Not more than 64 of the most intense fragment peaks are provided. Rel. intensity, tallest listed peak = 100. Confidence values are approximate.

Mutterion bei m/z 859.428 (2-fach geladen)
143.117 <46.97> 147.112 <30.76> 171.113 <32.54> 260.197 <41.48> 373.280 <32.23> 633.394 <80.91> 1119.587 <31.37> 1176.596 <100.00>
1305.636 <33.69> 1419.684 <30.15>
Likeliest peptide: GLQNEGGNSNNPYLIK
Confidence: 0.99
Formula: C73H116N22O26
Calculated mass: 1716.8431 Da
Bonds covered: 9 of 15
Source protein: Protein transport protein SEC31, putative (PBANKA_0311000, A0A509ACF2)
Protein's organism: Plasmodium berghei
Precursor neutral mass: 1716.841 Da
Stretches of unproven order: G1-L2, G7-N11, P12-Y13
Fragment ions: 143.117 is a2, 147.112 is y1, 171.113 is b2, 260.197 is y2, 373.280 is y3, 633.394 is y5, 1119.587 is y10, 1176.596 is y11, 1305.636 is y12, 1419.684 is y13

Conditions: Protease used: trypsin. Spectra were acquired on Q Exactive Plus.